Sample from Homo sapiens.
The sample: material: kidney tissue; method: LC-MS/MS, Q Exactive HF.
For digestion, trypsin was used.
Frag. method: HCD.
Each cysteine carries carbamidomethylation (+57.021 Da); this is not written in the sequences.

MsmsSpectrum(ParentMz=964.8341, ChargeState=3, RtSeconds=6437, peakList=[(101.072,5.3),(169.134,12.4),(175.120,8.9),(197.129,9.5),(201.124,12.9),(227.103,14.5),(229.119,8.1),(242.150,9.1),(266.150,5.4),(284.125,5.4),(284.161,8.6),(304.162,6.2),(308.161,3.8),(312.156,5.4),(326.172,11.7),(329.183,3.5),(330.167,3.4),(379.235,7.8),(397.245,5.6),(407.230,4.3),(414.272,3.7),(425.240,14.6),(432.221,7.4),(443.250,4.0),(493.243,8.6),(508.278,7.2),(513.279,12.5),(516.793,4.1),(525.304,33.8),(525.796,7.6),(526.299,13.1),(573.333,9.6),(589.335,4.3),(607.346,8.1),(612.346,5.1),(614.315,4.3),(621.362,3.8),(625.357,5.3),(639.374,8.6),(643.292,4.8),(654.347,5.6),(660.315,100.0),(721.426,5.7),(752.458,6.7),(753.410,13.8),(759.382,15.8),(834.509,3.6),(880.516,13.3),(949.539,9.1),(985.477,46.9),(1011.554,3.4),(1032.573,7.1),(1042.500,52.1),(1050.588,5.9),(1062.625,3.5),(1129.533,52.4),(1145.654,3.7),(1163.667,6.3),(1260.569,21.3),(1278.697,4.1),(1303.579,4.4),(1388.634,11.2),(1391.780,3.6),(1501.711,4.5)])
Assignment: EVPVSLQPVLDTLLQMSGPEVPMGAER (secure)
Mods: none
Molecular formula: C126H210N32O41S2
Share of listed intensity explained: 80%
Bond coverage: 19 of 26
Protein's organism: Homo sapiens
Order not shown by the fragments: E1-V2, S5-L6, P8-V9, D11-T12, P19-E20, P22-M23, G24-A25
Peak identities:
imm Q: 101.072
int. VP-28: 169.134
y1: 175.120
int. VP: 197.129
a2: 201.124
int. PE: 227.103
b2: 229.119
int. LQ: 242.150
int. PVS-18: 266.150
int. GPE: 284.125
int. PVS: 284.161
y2: 304.162
b3-18: 308.161
int. LDT-18: 312.156
b3: 326.172
int. SLQ: 329.183
int. LDT: 330.167
a4: 397.245
b4-18: 407.230
b4: 425.240
y4: 432.221
int. LDTL: 443.250
y9^2: 493.243
int. PVSLQ: 525.304
b6-18: 607.346
b6: 625.357
int. PVLDTL: 639.374
y6-17: 643.292
y6: 660.315
b7: 753.410
y7: 759.382
b9: 949.539
y9: 985.477
y10: 1042.500
b10: 1062.625
y11: 1129.533
y12: 1260.569
b12: 1278.697
y13: 1388.634
b13: 1391.780
y14: 1501.711